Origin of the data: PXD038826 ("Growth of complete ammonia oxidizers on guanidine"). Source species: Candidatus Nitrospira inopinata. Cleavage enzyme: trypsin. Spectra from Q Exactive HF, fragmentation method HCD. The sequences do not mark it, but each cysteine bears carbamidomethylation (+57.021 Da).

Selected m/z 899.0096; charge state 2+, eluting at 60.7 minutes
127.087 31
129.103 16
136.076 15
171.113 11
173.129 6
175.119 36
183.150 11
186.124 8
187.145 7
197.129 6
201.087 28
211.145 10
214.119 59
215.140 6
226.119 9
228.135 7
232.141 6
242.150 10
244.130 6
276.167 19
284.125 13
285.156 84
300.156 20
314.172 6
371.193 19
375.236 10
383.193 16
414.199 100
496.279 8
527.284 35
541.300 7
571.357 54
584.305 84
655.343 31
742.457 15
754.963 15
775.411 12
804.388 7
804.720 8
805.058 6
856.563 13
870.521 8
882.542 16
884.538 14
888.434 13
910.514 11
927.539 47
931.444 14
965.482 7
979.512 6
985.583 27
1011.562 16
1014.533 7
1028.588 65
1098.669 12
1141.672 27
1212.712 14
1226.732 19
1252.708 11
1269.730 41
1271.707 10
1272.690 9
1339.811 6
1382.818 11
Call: SAVAELGAITGQKPVVTR - 90%
Modifications: none | Formula: C78H137N23O25 | Monoisotopic mass: 1796.0156 Da | Error: -6.1 ppm | Share of listed intensity explained: 15% | Taxon: Candidatus Nitrospira | Specificity: one end was not made by the enzyme | Residues the ladder does not order: S1-E5, G7-A8, G11-K13, P14-V15
Peak labels: 175.119 [y1], 276.167 [y2], 375.236 [y3], 571.357 [y5], 884.538 [y8], 985.583 [y9], 1098.669 [y10], 1226.732 [y12], 1339.811 [y13]